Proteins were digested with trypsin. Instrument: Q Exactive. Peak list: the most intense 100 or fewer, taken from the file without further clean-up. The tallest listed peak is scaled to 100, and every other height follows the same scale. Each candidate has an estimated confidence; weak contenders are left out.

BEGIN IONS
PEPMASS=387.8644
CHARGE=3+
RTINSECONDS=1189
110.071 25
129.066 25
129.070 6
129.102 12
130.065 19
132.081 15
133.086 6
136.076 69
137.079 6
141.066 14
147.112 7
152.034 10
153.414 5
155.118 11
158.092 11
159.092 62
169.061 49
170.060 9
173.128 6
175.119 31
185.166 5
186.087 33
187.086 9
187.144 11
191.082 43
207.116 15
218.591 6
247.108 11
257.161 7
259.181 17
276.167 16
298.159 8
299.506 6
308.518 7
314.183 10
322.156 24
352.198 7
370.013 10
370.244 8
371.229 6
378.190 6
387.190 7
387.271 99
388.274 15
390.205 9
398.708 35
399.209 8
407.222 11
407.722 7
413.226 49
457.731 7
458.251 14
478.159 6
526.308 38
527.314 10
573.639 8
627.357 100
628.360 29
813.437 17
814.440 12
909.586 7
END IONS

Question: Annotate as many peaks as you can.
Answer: 175.12 [y1] | 276.17 [y2] | 413.23 [y3] | 207.12 [y3 2+] | 526.31 [y4] | 627.36 [y5] | 314.18 [y5 2+] | 813.44 [y6] | 407.22 [y6 2+] | 186.09 [b2] | 398.71 [y6-NH3 2+] | 169.06 [b2-NH3] | 158.09 [a2] | 352.20 [int TLH] | 110.07 [immonium H] | 136.08 [immonium Y] | 159.09 [immonium W] | 137.08 [immonium Y iso1] | 399.21 [y6-NH3 2+ iso1] | 407.72 [y6 2+ iso1] | 527.31 [y4 iso1] | 628.36 [y5 iso1] | 814.44 [y6 iso1]

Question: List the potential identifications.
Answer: GQYWTLHTR (very strong)

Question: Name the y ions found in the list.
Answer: y1, y2, y3, y4, y5 and y6.

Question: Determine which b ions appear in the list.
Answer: b2.

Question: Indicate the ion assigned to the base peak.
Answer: m/z 627.357: y5, the last 5 residues (TLHTR), charge 1+.